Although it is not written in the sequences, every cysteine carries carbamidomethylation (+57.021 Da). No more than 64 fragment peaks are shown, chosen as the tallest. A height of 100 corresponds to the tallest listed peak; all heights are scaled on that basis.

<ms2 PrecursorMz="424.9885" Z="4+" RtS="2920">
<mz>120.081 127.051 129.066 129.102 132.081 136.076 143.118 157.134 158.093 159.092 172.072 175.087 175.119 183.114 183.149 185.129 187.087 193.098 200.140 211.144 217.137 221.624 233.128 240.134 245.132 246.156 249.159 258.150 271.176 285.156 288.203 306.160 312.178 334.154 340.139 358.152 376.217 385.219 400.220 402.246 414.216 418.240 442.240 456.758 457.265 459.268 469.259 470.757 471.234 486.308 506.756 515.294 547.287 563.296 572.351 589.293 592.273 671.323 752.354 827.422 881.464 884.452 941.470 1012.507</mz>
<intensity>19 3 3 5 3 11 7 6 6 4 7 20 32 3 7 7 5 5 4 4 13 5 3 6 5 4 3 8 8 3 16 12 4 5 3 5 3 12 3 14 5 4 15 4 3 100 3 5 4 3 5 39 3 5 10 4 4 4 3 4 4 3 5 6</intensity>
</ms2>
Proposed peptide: GYHKPIMIAGGLGNIR, 0.99
Elemental formula: C76H125N23O19S | Share of listed intensity explained: 59% | Cleavages seen: 8 of 15 | From protein: Phosphoribosylformylglycinamidine synthase (purL, Q1D9V4) | Protein's organism: Myxococcus xanthus | Neutral mass: 1695.925 Da | Order not shown by the fragments: G1-H3, K4-M7, A9-G11
Peak annotations:
129.066,internal-AG
136.076,imm(Y)
157.134,internal-IA-28
158.093,y1-17
172.072,internal-GN
175.119,y1
183.149,internal-PI-28
185.129,internal-IA
193.098,a2
211.144,internal-PI
217.137,internal-IM-28
221.624,y4-17^2
245.132,internal-IM
271.176,y2-17
285.156,internal-LGN
288.203,y2
340.139,b3-18
358.152,b3
385.219,y3-17
402.246,y3
414.216,b7^2
442.240,y4-17
459.268,y4
470.757,b8^2
563.296,b11^2
572.351,y5
827.422,b7

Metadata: Organism: Myxococcus xanthus DK 1622. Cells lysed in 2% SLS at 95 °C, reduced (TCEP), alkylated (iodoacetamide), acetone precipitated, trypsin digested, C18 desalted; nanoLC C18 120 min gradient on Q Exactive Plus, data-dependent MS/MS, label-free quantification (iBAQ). Sample details: strain: DK1622 derivative. Protein cleavage by trypsin.